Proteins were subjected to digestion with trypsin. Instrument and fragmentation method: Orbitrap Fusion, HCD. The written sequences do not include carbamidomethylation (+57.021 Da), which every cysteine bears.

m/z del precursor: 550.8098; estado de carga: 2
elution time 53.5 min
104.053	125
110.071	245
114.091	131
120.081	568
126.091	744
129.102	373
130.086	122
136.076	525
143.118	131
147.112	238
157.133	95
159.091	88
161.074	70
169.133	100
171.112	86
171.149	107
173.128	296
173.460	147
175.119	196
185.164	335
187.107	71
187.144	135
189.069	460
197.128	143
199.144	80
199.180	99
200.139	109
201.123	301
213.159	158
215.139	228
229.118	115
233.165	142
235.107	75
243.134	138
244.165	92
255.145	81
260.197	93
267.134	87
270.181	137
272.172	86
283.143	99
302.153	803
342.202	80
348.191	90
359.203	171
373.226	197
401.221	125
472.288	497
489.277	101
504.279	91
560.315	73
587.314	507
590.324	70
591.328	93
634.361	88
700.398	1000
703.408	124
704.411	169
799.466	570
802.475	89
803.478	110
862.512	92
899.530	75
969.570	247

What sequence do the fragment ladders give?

A neutral mass of 1099.605 Da follows from the precursor at m/z 550.8098 with charge 2+.

y ladder (C-terminus first), start = water + proton (19.018):
y1 175.119: +156.101 = R
y2 272.172: +97.053 = P
y3 359.203: +87.031 = S
y4 472.288: +113.085 = L/I
y5 587.314: +115.026 = D
y6 700.398: +113.084 = L/I
y7 799.466: +99.068 = V
y9 969.570: +170.104 = possibly A + V, or G + L/I
Going from the last y ion to the whole peptide (MH+): 131.04 = M

b fragments, read from the N-terminus, starting with one proton (1.007):
b2 189.069: +188.062 = possibly G + M, or S + T
b3 302.153: +113.084 = L/I
b4 401.221: +99.068 = V

b 189.069 plus y 969.570 differs from the neutral mass plus two protons by 57.02 = G

With a calculated mass of 1099.606 Da, MGLVLDISPR is the matched peptide. The mass differences alone cannot distinguish L from I.

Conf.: 0.99
Ions assigned: 104.053: M immonium, 161.074: a2, 175.119: y1, 189.069: b2, 255.145: y2-NH3, 270.181: GLV internal, 272.172: y2, 302.153: b3, 342.202: LDI internal, 359.203: y3, 373.226: a4, 401.221: b4, 472.288: y4, 587.314: y5, 700.398: y6, 799.466: y7, 969.570: y9